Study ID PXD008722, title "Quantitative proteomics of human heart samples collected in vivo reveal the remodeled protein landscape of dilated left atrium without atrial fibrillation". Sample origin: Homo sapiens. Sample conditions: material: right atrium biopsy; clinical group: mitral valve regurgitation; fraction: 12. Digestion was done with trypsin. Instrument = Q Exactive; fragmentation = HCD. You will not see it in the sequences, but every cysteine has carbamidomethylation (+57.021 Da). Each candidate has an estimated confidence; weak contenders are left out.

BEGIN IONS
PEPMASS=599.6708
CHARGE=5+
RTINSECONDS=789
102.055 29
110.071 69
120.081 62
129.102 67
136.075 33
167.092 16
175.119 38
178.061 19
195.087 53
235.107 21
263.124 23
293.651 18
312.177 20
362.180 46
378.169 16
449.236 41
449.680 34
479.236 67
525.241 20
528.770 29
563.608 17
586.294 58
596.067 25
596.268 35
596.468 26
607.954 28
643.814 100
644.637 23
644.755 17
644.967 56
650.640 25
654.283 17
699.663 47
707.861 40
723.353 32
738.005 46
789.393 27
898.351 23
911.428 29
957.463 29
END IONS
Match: GHKSDEEDFQDEYKTEVPHHHHHR (prob. 0.99)
Theoretical neutral mass: 2993.3189 Da | Explained intensity: 85% | Cleavages seen: 18 of 23 | From protein: Sarcoplasmic reticulum histidine-rich calcium-binding protein (HRC, P23327) | Protein positions: 398-421 | Measured neutral mass: 2993.318 Da
Peak annotations:
175.119 → y1 +R
312.177 → y2 +H
449.236 → y3 +H
586.294 → y4 +H
293.651 → y4^2+
723.353 → y5 +H
362.180 → y5^2+
957.463 → y7 +PH
479.236 → y7^2+
528.770 → y8^2+ +V
643.814 → y10^2+ +TE
707.861 → y11^2+ +K
789.393 → y12^2+ +Y
911.428 → y14^2+ +DE
607.954 → y14^3+
650.640 → y15^3+ +Q
699.663 → y16^3+ +F
738.005 → y17^3+ +D
195.087 → b2 +GH
525.241 → b5 +KSD
263.124 → b5^2+
654.283 → b6 +E
898.351 → b8 +ED
449.680 → b8^2+
644.755 → b11^2+ +FQD
167.092 → a2
596.067 → prec-H2O^5+
596.268 → prec-NH3^5+
102.055 → immonium E
110.071 → immonium H
120.081 → immonium F
136.075 → immonium Y
596.468 → prec-NH3^5+ 13C